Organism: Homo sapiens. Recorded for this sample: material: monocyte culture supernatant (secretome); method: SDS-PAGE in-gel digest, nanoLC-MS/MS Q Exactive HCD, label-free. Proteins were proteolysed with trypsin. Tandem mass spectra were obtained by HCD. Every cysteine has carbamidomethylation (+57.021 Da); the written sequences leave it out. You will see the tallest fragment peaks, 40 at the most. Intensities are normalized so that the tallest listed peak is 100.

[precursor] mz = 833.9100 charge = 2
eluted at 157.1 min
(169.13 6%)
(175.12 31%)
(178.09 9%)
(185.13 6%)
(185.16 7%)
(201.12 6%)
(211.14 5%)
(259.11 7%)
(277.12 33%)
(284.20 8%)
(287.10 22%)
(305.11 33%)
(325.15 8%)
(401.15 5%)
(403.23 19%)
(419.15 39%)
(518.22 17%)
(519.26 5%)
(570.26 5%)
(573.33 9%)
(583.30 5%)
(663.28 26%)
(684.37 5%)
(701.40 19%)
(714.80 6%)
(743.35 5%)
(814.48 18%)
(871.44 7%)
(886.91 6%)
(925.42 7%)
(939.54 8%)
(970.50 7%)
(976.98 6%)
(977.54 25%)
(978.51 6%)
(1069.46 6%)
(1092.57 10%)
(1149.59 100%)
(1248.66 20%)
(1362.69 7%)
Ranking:
* (ac)-DFNVGDYIQAVLDR	99%
PTMs: acetylation on the N-terminus
Elemental formula: C74H111N19O25
Calculated monoisotopic mass: 1665.7999 Da
Precursor error: +3.4 ppm
Taxon: Homo sapiens
Precursor neutral mass: 1665.805 Da
Order taken from the database: D1-F2, A10-V11, L12-D13
Marked peaks:
175.12 → y1
277.12 → a2
284.20 → internal AVL
287.10 → b2-H2O
305.11 → b2
401.15 → b3-H2O
403.23 → y3
419.15 → b3
518.22 → b4
573.33 → y5
684.37 → y6-NH3
701.40 → y6
814.48 → y7
977.54 → y8
1092.57 → y9
1149.59 → y10
1248.66 → y11
1362.69 → y12